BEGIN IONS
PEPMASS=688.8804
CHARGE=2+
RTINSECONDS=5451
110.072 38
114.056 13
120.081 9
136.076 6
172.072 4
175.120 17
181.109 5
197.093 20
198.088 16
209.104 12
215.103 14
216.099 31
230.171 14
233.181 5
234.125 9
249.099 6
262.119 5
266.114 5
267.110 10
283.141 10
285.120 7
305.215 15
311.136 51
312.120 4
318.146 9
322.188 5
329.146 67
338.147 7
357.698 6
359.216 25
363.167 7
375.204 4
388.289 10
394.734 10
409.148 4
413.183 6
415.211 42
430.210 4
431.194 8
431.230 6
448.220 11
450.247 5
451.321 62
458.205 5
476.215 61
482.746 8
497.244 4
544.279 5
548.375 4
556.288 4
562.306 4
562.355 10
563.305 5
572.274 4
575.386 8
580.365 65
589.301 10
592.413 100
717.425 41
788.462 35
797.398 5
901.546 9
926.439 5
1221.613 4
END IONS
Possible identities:
  (ac)-ATNFLAHEK(tmtpro)	confident
PTMs: acetylation on the N-terminus and a TMTpro tag on K9
Precursor mass error: +3.0 ppm
Share of listed intensity explained: 67%
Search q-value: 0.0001
Species: Mus musculus
Order not shown by the fragments: none
Labelled peaks:
m/z 110.072: immonium H
m/z 114.056: b1
m/z 120.081: immonium F
m/z 181.109: int AH-CO
m/z 197.093: b2-H2O
m/z 198.088: int TN-H2O
m/z 209.104: int AH
m/z 215.103: b2
m/z 216.099: int TN
m/z 234.125: int NF-CO
m/z 249.099: int HE-H2O
m/z 262.119: int NF
m/z 267.110: int HE
m/z 305.215: tag ion
m/z 311.136: b3-H2O
m/z 312.120: b3-NH3
m/z 322.188: int LAH
m/z 329.146: b3
m/z 338.147: int AHE
m/z 363.167: int TNF
m/z 375.204: int NFL
m/z 394.734: y4++
m/z 448.220: a4
m/z 451.321: y1
m/z 458.205: b4-H2O
m/z 476.215: b4
m/z 562.355: y2-H2O
m/z 572.274: b5-NH3
m/z 580.365: y2
m/z 589.301: b5
m/z 717.425: y3
m/z 788.462: y4
m/z 797.398: b7
m/z 901.546: y5
m/z 926.439: b8

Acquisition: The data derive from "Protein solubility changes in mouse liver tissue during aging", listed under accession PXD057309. Biological source: Mus musculus. Experimental condition: run type: fraction series; material: liver; fraction: 31. Cleaved with trypsin. The mass spectrometer used was Orbitrap Exploris 480, with HCD as the fragmentation method.